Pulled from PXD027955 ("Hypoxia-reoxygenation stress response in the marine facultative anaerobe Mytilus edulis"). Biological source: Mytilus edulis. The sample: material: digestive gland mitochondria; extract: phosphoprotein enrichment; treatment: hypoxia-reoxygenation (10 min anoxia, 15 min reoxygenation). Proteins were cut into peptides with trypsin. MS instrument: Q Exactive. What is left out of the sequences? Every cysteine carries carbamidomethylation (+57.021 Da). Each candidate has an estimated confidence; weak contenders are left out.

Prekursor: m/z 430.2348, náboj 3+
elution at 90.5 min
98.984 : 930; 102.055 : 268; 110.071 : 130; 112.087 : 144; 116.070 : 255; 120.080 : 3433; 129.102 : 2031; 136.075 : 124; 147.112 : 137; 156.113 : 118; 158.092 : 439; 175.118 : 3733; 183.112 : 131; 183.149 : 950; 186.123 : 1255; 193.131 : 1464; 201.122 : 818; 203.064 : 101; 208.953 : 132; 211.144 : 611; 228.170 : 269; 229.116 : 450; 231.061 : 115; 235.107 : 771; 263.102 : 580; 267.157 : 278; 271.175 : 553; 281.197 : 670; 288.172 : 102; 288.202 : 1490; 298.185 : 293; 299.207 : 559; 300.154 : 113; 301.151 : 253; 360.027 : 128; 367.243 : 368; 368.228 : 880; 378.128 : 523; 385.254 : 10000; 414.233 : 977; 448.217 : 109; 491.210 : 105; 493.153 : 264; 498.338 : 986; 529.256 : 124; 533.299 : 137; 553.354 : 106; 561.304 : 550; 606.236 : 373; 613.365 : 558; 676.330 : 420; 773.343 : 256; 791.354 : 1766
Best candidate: GKLDFDDLPLR
P(correct): 99%
Calculated monoisotopic mass: 1287.6823 Da
Error: +0.2 ppm
Matched intensity: 85%
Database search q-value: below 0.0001
Peak assignments:
98.984 : 930 <?>; 102.055 : 268 <?>; 110.071 : 130 <?>; 112.087 : 144 <immonium R-NH3>; 116.070 : 255 <?>; 120.080 : 3433 <immonium F>; 129.102 : 2031 <?>; 136.075 : 124 <?>; 147.112 : 137 <?>; 156.113 : 118 <?>; 158.092 : 439 <y1-NH3>; 175.118 : 3733 <y1>; 183.112 : 131 <?>; 183.149 : 950 <int LP-CO>; 186.123 : 1255 <b2>; 193.131 : 1464 <y3++>; 201.122 : 818 <int LD-CO>; 203.064 : 101 <int DD-CO>; 208.953 : 132 <?>; 211.144 : 611 <int LP>; 228.170 : 269 <?>; 229.116 : 450 <int LD>; 231.061 : 115 <int DD>; 235.107 : 771 <int DF-CO>; 263.102 : 580 <int DF>; 267.157 : 278 <?>; 271.175 : 553 <y2-NH3>; 281.197 : 670 <b3-H2O>; 288.172 : 102 <?>; 288.202 : 1490 <y2>; 298.185 : 293 <?>; 299.207 : 559 <b3>; 300.154 : 113 <?>; 301.151 : 253 <?>; 360.027 : 128 <?>; 367.243 : 368 <y3-H2O>; 368.228 : 880 <y3-NH3>; 378.128 : 523 <int DFD>; 385.254 : 10000 <y3>; 414.233 : 977 <b4>; 448.217 : 109 <?>; 491.210 : 105 <int LDFD>; 493.153 : 264 <int DFDD>; 498.338 : 986 <y4>; 529.256 : 124 <?>; 533.299 : 137 <?>; 553.354 : 106 <?>; 561.304 : 550 <b5>; 606.236 : 373 <?>; 613.365 : 558 <y5>; 676.330 : 420 <b6>; 773.343 : 256 <b7-H2O>; 791.354 : 1766 <b7>